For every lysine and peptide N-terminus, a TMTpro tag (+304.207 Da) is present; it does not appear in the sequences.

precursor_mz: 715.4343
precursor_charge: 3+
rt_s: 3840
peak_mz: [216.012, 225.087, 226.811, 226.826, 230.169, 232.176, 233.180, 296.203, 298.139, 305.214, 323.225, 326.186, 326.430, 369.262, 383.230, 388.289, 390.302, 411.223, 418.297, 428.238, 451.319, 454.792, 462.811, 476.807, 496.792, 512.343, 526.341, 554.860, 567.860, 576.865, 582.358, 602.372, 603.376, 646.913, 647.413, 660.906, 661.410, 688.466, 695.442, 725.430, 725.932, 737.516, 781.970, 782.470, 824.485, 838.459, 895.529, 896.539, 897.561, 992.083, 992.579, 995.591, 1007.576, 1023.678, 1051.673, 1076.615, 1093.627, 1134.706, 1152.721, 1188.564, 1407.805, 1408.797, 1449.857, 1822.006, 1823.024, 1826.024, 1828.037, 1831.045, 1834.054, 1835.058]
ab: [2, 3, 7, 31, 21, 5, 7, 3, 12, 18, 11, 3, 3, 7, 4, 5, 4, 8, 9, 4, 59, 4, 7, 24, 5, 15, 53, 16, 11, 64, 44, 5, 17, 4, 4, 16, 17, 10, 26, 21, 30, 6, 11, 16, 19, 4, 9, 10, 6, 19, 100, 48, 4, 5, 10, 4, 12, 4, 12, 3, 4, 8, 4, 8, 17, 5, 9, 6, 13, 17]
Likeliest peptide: KGGTVTPAELMK
Match probability: 99%
Modifications: only the fixed ones; Elemental formula: C77[13C]21H169N17[15N]6O26S; Precursor error: -2.1 ppm; Backbone bonds with an ion: 9 of 11; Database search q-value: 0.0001; Protein: Thioesterase (Bd0666, Q6MQ21); Residues: 135-146
Peaks accounted for:
992.58 y6
576.87 b6^2
451.32 y1
526.34 b5^2
582.36 y2
725.93 b9^2 M+1
695.44 y3
476.81 b4^2
725.43 b9^2
824.49 y4
305.21 tag ion
661.41 b8^2 M+1
660.91 b8^2
782.47 b10^2 M+1
1152.72 b6
1093.63 y7
298.14 int PAE
781.97 b10^2
567.86 b6-18^2
1051.67 b5
896.54 y5 M+1
895.53 y5
411.22 int PAEL
369.26 b1^2
737.52 b1
1023.68 a5
496.79 y6^2
1449.86 b9
1134.71 b6-18

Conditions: The sample was prepared from Bdellovibrio bacteriovorus HD100. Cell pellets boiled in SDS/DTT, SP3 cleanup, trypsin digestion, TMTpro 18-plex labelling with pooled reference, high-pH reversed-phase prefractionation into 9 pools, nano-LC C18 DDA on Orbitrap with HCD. The sample: strain: HD100 and K-12 MG1655; material: cell pellet; genotype: wild type; medium: Ca/HEPES buffer. Enzyme used for proteolysis: trypsin. Mass spectrometer: Orbitrap Fusion Lumos.